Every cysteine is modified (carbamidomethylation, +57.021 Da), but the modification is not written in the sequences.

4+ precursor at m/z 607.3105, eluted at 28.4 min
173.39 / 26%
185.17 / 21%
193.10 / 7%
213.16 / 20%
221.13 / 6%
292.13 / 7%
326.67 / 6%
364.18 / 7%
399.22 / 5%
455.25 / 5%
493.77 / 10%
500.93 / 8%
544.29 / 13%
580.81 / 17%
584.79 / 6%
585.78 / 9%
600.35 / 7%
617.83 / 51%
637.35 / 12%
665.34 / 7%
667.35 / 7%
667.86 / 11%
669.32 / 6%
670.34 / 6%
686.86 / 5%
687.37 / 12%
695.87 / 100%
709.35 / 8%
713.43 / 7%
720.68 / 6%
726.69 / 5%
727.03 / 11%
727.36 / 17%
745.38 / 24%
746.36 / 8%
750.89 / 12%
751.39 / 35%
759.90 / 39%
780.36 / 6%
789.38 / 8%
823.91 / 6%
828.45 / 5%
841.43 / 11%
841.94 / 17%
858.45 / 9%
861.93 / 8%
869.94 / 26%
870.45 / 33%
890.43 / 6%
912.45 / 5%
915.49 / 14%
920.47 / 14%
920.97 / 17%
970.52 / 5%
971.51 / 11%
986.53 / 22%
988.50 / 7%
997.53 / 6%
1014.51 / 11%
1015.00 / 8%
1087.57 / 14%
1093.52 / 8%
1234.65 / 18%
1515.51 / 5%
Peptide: VLGQ(deam)STTGYQGVFTASDLSTHKK
Assignment confidence: good
Modifications: deamidation on Q4
Monoisotopic mass: 2425.2125 Da
Matched intensity: 69%
Cleavages seen: 15 of 22
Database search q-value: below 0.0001
Species: Ferrimicrobium acidiphilum
Neutral mass: 2425.213 Da
Residues the ladder does not order: V1-L2, G3-Q4, S5-T6, S19-K23
Identified fragments:
ion	m/z
a2	185.17
b2	213.16
int(YQ)	292.13
b4	399.22
y9^2	493.77
y10^2	544.29
y5	600.35
y11^2	617.83
y12^2	667.35
b7-18	670.34
y13-18^2	686.86
y13-17^2	687.37
y13^2	695.87
y6	713.43
b8-18	727.36
b8	745.38
y14-18^2	750.89
y14-17^2	751.39
y14^2	759.90
y7	828.45
y15^2	841.43
y16^2	869.94
y16^2 iso1	870.45
b9-18	890.43
y8	915.49
y17^2	920.47
y17^2 iso1	920.97
y9	986.53
y19^2	1014.51
y10	1087.57
b11	1093.52
y11	1234.65

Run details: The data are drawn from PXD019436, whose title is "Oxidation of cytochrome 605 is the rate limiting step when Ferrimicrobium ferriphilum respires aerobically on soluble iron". Organism of origin: Ferrimicrobium acidiphilum DSM 19497. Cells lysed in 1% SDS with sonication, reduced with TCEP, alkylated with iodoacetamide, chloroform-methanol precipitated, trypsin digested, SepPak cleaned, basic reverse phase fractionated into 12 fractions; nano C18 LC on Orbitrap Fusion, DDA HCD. Experimental condition: run type: fraction series; strain: DSM 19497; material: cells; fraction: basic reverse phase fraction 11. Digestion was done with trypsin. Fragmentation by HCD; spectra measured on Orbitrap Fusion.